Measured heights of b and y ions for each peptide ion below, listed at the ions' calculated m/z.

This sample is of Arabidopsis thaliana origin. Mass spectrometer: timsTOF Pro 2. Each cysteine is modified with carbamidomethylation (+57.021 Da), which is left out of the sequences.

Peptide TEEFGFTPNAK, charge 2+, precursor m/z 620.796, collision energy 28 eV
360.140 ... 94 b3 | 429.246 ... 73 y4
530.293 ... 66 y5 | 564.230 ... 73 b5
677.362 ... 100 y6 | 734.383 ... 73 y7
881.452 ... 52 y8 | 1010.494 ... 64 y9

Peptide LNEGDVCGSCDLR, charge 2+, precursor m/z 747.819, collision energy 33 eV
403.230 ... 46 y3 | 529.225 ... 68 b5
707.314 ... 71 y6 | 788.324 ... 100 b7
867.345 ... 35 y7 | 966.413 ... 75 y8
1138.462 ... 46 y10 | 1207.435 ... 42 b11

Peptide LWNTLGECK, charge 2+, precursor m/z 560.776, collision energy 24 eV
300.171 ... 50 b2 | 414.214 ... 56 b3
493.208 ... 52 y4 | 515.261 ... 45 b4
606.292 ... 45 y5 | 707.339 ... 46 y6
821.382 ... 100 y7 | 1007.461 ... 31 y8

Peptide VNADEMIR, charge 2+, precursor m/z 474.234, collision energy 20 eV
419.243 ... 84 y3 | 548.286 ... 100 y4
663.313 ... 75 y5 | 734.350 ... 56 y6
848.393 ... 57 y7

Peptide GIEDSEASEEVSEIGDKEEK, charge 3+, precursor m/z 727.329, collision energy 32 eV
415.182 ... 53 b4 | 502.214 ... 34 b5
533.293 ... 58 y4 | 705.341 ... 47 y6
775.365 ... 56 y14++ | 818.425 ... 31 y7
883.402 ... 89 y16++ | 918.369 ... 23 b9
940.916 ... 78 y17++ | 1005.437 ... 100 y18++
1034.500 ... 46 y9 | 1133.568 ... 25 y10
1262.611 ... 16 y11

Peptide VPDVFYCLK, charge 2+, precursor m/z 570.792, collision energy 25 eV
312.155 ... 80 b3 | 583.291 ... 62 y4
730.359 ... 100 y5 | 829.428 ... 79 y6
944.455 ... 22 y7 | 1041.507 ... 35 y8

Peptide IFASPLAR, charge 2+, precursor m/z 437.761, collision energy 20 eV
456.293 ... 78 y4 | 543.325 ... 63 y5
614.362 ... 41 y6 | 629.366 ... 100 b6
761.430 ... 43 y7

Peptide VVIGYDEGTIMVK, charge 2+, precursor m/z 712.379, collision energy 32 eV
490.306 ... 85 y4 | 648.375 ... 86 y6
777.417 ... 100 y7 | 892.444 ... 88 y8
1047.536 ... 87 b10 | 1112.529 ... 51 y10
1225.613 ... 70 y11 | 1324.682 ... 69 y12

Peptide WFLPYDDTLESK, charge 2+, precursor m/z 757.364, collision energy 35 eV
334.155 ... 65 b2 | 447.239 ... 100 b3
970.436 ... 26 y8 | 1067.489 ... 92 y9
1151.541 ... 53 b9 | 1180.573 ... 69 y10

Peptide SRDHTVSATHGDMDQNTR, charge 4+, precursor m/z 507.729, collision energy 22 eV
299.141 ... 72 b5++ | 359.167 ... 22 b3
496.226 ... 44 b4 | 518.268 ... 11 y4
537.225 ... 3 y9++ | 633.295 ... 45 y5
666.784 ... 100 y12++ | 716.318 ... 40 y13++
764.336 ... 31 y6 | 854.411 ... 19 b8
879.362 ... 15 y7 | 936.384 ... 17 y8
1073.443 ... 11 y9

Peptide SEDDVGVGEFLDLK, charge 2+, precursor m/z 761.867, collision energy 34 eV
332.109 ... 91 b3 | 375.224 ... 100 y3
447.136 ... 89 b4 | 488.308 ... 49 y4
603.226 ... 74 b6 | 635.376 ... 88 y5
702.294 ... 76 b7 | 764.419 ... 67 y6
821.440 ... 96 y7 | 888.358 ... 74 b9
920.509 ... 48 y8 | 977.530 ... 87 y9
1076.599 ... 58 y10 | 1191.626 ... 75 y11
1306.652 ... 72 y12